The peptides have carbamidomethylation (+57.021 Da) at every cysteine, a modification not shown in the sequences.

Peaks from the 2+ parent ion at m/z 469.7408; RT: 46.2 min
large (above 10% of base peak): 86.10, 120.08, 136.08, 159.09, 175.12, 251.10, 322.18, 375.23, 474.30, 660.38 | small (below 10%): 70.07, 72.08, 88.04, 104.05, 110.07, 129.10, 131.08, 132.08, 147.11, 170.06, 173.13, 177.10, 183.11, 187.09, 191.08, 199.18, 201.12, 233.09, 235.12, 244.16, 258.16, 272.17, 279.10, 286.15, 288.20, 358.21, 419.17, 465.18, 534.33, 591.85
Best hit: DYWVSIR (confidence 0.98)
Mods: none
Molecular formula: C44H63N11O12
Monoisotopic mass: 937.4658 Da
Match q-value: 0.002
Precursor neutral mass: 937.467 Da
Fragment ions:
mz,ion
175.12,y1
288.20,y2
375.23,y3
474.30,y4
660.38,y5
279.10,b2
465.18,b3
358.21,y3-NH3
322.18,y5-NH3 2+
88.04,a1
251.10,a2
173.13,SI-CO internal
183.11,SI-H2O internal
201.12,SI internal
258.16,WV-CO internal
286.15,WV internal
72.08,imm V
86.10,imm L/I
136.08,imm Y
159.09,imm W

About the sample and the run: Sample source (organism): Psylliodes chrysocephalus. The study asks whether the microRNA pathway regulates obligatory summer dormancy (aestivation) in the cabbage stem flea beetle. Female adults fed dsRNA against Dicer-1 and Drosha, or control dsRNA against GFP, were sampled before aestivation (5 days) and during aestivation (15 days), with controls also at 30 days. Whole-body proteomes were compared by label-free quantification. Recorded for this sample: material: whole body, adult females (pool of 4). Peptides were generated by digestion with trypsin. Acquisition details: instrument Q Exactive, fragmentation HCD.